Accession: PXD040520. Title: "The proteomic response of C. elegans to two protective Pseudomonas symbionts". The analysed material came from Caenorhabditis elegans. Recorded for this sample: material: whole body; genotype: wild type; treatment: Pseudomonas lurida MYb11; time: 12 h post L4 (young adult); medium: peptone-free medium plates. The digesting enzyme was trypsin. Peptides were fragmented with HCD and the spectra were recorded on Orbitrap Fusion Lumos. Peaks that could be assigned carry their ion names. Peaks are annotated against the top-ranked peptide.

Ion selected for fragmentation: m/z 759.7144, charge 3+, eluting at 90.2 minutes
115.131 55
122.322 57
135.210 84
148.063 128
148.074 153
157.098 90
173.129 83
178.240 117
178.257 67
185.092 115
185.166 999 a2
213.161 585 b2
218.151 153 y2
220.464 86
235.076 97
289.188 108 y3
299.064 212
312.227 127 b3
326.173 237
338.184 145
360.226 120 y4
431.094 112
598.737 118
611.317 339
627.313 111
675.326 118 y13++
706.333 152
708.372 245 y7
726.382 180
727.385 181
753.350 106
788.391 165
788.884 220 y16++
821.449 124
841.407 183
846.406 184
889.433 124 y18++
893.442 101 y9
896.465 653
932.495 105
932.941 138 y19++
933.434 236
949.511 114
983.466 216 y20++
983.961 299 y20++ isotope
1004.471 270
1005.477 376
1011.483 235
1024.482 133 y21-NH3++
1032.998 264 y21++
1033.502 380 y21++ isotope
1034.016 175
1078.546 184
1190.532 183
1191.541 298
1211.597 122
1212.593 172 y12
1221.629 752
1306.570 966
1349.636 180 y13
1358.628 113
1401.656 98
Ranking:
  IVVTSSNAGVHGN(+0.98)FGQANYAAAK - uncertain
  IVVTSSN(+0.98)AGVHGNFGQANYAAAK - outside chance
The fragments leave the site open.
Neutral mass: 2276.121 Da